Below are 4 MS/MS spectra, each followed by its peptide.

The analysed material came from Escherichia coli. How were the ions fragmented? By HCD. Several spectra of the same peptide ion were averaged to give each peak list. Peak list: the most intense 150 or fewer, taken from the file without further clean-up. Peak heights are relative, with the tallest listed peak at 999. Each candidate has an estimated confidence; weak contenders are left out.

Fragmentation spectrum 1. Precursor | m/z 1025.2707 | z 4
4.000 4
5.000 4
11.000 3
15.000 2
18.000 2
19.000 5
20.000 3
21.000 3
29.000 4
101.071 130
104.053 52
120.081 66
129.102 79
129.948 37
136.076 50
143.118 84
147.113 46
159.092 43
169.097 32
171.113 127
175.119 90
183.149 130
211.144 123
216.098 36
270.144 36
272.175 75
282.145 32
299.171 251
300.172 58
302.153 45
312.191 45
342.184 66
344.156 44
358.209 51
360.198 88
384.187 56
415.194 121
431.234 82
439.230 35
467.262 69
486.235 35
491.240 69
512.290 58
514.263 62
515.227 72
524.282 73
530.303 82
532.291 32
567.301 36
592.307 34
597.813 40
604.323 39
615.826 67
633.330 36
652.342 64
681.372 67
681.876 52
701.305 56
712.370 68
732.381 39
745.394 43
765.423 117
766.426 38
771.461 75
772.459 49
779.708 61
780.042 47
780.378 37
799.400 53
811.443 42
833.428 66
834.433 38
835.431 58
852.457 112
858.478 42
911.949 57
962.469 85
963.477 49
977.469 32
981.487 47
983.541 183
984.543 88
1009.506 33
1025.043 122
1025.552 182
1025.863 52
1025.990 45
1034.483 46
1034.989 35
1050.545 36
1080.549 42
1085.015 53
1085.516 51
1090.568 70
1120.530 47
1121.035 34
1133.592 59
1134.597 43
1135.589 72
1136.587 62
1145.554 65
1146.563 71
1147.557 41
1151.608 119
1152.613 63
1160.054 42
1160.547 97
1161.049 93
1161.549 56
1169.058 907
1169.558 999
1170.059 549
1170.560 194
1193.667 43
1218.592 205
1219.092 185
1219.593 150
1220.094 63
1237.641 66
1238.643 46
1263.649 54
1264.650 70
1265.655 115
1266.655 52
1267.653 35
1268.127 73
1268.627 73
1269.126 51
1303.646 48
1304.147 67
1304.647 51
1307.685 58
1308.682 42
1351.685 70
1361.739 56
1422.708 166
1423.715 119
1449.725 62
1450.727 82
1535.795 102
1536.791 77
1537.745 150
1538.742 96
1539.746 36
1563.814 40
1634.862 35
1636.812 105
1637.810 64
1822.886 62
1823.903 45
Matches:
  AVQPGAQISPTTPLMAVVPATNMWVDANFKETQIANMR | 99%
Cleavages seen: 29 of 37
Matched peaks:
1169.558 y20²⁺ isotope
1169.058 y20²⁺
1170.059 y20²⁺ 2nd isotope
299.171 b3
1218.592 y21²⁺
1170.560 y20²⁺ 3rd isotope
1219.092 y21²⁺ isotope
1422.708 y12
1219.593 y21²⁺ 2nd isotope
1537.745 y13
183.149 internal PL-CO
101.071 immonium Q
171.113 b2
211.144 internal PL
1151.608 b12
1423.715 y12 isotope
765.423 b8
852.457 b9
1636.812 y14
1160.547 y20-NH3²⁺
1538.742 y13 isotope
1161.049 y20-NH3²⁺ isotope
175.119 y1
962.469 y8
143.118 a2
524.282 b6
1268.627 y22²⁺ isotope
1268.127 y22²⁺
515.227 internal PATNM
1090.568 y9
1351.685 y11
467.262 internal PGAQI
491.240 y4
1304.147 y23²⁺ isotope
1237.641 y10
120.081 immonium F
342.184 internal PLM
833.428 y7
1637.810 y14 isotope
652.342 b7
1220.094 y21²⁺ 3rd isotope
1152.613 b12 isotope
1822.886 y15
779.708 y20³⁺
1133.592 b12-H2O
512.290 internal PLMAV
835.431 b9-NH3
300.172 b3 isotope
911.949 y15²⁺
384.187 internal PATN
701.305 internal PATNMW
1161.549 y20-NH3²⁺ 2nd isotope
1361.739 b14
1085.015 y18²⁺
104.053 immonium M
1269.126 y22²⁺ 2nd isotope
1085.516 y18²⁺ isotope
1304.647 y23²⁺ 2nd isotope
963.477 y8 isotope
1303.646 y23²⁺
780.042 y20³⁺ isotope
1120.530 y19²⁺
1034.483 y17²⁺
1238.643 y10 isotope
302.153 internal MAV
312.191 internal TPL
1823.903 y15 isotope
159.092 immonium W
1134.597 b12-H2O isotope
1160.054 y20-H2O²⁺
1563.814 b16
732.381 y6
604.323 y5
766.426 b8 isotope
834.433 y7 isotope
780.378 y20³⁺ 2nd isotope
1539.746 y13 2nd isotope
216.098 internal TN
270.144 internal PAT
1034.989 y17²⁺ isotope
1121.035 y19²⁺ isotope
282.145 b3-NH3
169.097 internal PA
977.469 y16²⁺

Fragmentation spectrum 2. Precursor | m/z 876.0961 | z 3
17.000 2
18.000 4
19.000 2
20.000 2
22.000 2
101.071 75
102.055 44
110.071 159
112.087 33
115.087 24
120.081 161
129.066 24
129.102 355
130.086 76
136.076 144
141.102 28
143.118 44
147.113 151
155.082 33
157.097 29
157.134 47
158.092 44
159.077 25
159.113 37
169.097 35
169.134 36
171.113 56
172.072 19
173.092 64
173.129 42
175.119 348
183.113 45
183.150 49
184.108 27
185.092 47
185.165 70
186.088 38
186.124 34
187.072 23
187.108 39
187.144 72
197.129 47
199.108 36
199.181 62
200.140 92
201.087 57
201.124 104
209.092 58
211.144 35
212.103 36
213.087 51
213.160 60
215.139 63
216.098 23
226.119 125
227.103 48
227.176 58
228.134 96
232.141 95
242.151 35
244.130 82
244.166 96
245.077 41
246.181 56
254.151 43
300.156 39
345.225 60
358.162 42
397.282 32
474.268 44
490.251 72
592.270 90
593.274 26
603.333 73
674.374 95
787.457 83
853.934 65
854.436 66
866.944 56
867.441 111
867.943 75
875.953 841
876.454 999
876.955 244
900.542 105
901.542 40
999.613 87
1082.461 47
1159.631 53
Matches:
  DKPSYGM(+15.99)ATDM(+15.99)QGNVVLLALDEVK | 90%
Cleavages seen: 9 of 23
Matched peaks:
129.102 y1-H2O
147.113 y1
136.076 immonium Y
226.119 b2-H2O
900.542 y8
674.374 y6
999.613 y9
787.457 y7
244.130 b2
130.086 y1-NH3
101.071 immonium Q
603.333 y5
490.251 y4
246.181 y2
227.103 b2-NH3
102.055 immonium E
358.162 internal LDE
901.542 y8 isotope
300.156 internal ALD
397.282 internal VLLA

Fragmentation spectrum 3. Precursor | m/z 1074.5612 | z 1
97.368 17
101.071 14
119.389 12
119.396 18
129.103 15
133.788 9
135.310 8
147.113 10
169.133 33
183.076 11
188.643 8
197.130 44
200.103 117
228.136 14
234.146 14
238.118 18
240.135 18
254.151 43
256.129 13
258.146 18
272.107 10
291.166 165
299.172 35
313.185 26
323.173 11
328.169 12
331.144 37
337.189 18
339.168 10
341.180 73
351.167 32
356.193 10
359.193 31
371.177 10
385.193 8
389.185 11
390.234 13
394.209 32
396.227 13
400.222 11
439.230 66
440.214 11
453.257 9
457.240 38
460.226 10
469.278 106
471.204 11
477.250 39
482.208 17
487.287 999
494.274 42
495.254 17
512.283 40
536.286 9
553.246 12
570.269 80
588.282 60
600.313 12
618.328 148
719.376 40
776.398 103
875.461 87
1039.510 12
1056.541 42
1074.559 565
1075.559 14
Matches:
  AQVGTMPVGSK | 99%
Cleavages seen: 9 of 10
Matched peaks:
487.287 y5
1074.559 precursor
291.166 y3
618.328 y6
200.103 b2
469.278 y5-H2O
776.398 y8
875.461 y9
570.269 b6-H2O
341.180 internal PVGS
439.230 b5-H2O
588.282 b6
197.130 internal PV
254.151 internal PVG
1056.541 precursor-H2O
719.376 y7
457.240 b5
299.172 b3
169.133 internal PV-CO
258.146 internal VGT
240.135 internal VGT-H2O
129.103 y1-H2O
1075.559 precursor isotope
228.136 internal QV
101.071 immonium Q
234.146 y2
390.234 y4
328.169 internal MPV
600.313 y6-H2O
440.214 b5-NH3
389.185 internal VGTM
356.193 b4
147.113 y1
385.193 internal MPVG

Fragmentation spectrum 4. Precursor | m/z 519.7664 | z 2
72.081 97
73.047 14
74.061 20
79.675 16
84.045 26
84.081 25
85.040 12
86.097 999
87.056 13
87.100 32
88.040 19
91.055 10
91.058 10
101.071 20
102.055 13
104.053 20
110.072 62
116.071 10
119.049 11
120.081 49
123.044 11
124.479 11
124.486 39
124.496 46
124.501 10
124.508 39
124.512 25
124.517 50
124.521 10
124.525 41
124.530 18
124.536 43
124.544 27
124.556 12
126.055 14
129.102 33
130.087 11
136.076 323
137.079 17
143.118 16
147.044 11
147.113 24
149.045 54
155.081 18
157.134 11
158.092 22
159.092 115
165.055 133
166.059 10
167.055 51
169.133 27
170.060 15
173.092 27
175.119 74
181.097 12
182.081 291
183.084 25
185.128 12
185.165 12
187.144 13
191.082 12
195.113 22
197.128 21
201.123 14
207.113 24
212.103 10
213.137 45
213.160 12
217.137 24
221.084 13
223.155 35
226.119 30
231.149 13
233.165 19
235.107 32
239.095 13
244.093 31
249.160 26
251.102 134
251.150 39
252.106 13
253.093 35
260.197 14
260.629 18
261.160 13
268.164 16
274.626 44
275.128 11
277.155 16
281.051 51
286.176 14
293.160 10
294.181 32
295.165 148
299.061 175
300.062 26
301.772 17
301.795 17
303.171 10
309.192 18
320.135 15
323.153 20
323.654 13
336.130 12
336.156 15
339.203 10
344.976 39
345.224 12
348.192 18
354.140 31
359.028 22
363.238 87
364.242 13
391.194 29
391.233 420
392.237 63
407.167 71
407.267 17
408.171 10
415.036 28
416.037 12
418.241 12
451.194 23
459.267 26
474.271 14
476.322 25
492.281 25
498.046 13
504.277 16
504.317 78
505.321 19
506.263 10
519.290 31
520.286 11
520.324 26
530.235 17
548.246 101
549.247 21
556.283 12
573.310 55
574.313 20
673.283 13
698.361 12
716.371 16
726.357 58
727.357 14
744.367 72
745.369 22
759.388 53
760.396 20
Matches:
  DHTPPPVLY | 99%
Cleavages seen: 7 of 8
Matched peaks:
86.097 immonium L/I
391.233 internal PPPV
136.076 immonium Y
182.081 y1
295.165 y2
548.246 b5
72.081 immonium V
504.317 internal PPPVL
744.367 b7
392.237 internal PPPV isotope
110.072 immonium H
726.357 b7-H2O
274.626 b5²⁺
253.093 b2
87.100 immonium L/I isotope
294.181 internal PPV
354.140 b3
169.133 internal PV-CO
183.084 y1 isotope
451.194 b4
195.113 internal PP
745.369 b7 isotope
197.128 internal PV
549.247 b5 isotope
323.153 b6²⁺
74.061 immonium T
505.321 internal PPPVL isotope
88.040 a1
530.235 b5-H2O
137.079 immonium Y isotope
407.267 internal PPVL
277.155 y2-H2O
716.371 a7
727.357 b7-H2O isotope
323.654 b6²⁺ isotope
336.130 b3-H2O
213.160 internal VL
185.165 internal VL-CO
275.128 b5²⁺ isotope